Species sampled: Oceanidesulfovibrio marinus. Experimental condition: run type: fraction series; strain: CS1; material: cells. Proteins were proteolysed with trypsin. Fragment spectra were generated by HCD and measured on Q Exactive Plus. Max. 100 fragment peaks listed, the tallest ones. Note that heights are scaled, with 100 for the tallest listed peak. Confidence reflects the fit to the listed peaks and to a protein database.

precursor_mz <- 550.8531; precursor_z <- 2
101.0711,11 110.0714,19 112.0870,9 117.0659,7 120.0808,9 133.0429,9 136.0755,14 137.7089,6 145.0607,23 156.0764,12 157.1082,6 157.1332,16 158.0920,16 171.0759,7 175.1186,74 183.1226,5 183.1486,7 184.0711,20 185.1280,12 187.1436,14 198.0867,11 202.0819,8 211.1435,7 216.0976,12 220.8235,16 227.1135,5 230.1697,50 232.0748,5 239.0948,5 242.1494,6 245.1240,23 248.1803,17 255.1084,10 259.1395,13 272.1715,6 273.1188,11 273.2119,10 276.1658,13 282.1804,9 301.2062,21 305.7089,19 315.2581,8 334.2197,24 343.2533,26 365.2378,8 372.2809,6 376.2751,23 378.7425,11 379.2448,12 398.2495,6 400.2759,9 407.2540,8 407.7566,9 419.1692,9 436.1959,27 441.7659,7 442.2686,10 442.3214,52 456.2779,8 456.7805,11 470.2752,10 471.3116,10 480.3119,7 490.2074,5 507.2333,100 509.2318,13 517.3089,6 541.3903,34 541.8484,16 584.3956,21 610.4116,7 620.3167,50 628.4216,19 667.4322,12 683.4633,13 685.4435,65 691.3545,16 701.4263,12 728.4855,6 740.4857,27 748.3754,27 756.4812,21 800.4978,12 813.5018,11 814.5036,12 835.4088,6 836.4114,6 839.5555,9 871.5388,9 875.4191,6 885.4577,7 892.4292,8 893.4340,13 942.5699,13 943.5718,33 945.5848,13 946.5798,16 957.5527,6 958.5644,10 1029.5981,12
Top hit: [TMT6plex]-AVALVGVSR - almost certain, 99%
Calculated monoisotopic mass: 1099.6916 Da
Matched intensity: 23%
Backbone bonds with an ion: 8 of 8
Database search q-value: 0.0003
Precursor neutral mass: 1099.692 Da
Order taken from the database: none
Peak identities:
  112.0870 R-NH3 immonium
  157.1082 y1-H2O+
  158.0920 y1-NH3+
  175.1186 y1+
  230.1697 whole tag
  245.1240 y2-NH3+
  273.2119 a1+
  301.2062 b1+
  372.2809 a2+
  400.2759 b2+
  471.3116 b3+
  517.3089 y5+
  541.8484 prec-H2O++
  584.3956 b4+
  683.4633 b5+
  701.4263 y7+
  740.4857 b6+
  800.4978 y8+
  839.5555 b7+